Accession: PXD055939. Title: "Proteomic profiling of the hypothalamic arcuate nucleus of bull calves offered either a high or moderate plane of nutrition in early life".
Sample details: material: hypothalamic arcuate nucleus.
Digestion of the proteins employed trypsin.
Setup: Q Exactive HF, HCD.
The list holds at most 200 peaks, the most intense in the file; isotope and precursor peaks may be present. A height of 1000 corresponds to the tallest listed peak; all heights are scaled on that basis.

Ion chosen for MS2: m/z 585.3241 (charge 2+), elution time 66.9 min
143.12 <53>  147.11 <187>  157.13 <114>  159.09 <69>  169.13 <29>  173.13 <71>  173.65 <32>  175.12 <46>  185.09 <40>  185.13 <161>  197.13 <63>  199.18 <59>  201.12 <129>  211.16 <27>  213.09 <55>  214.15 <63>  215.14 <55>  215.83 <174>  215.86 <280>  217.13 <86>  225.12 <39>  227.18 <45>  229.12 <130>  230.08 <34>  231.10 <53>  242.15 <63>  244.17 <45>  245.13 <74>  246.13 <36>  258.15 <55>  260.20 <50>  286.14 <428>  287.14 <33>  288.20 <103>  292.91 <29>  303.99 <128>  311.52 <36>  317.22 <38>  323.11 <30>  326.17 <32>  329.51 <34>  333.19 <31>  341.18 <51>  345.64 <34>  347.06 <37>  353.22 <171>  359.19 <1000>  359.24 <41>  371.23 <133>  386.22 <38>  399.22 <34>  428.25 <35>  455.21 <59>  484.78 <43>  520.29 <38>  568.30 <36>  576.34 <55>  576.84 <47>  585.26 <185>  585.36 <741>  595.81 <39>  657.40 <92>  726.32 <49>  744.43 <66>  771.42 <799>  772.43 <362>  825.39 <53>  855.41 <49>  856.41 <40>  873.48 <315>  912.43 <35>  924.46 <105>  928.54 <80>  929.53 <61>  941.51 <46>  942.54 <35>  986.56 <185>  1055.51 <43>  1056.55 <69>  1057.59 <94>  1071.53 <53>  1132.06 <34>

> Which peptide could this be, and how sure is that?
IN[Deamidated]GIPVEELGK (0.98)

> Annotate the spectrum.
771.42 y7; 286.14 b3; 772.43 y7 isotope; 147.11 y1; 371.23 a4; 229.12 b2; 201.12 a2; 1056.55 y10; 455.21 int(PVEE); 258.15 a3; 317.22 y3; 386.22 y7++; 568.30 int(PVEEL); 428.25 y4-H2O; 399.22 b4; 287.14 b3 isotope; 326.17 int(PVE)

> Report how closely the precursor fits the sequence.
Error -0.3 ppm vs. calculated m/z 585.3243.

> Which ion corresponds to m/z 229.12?
You are looking at b2 at m/z 229.12, which corresponds to the first 2 residues (IN), charge 1+.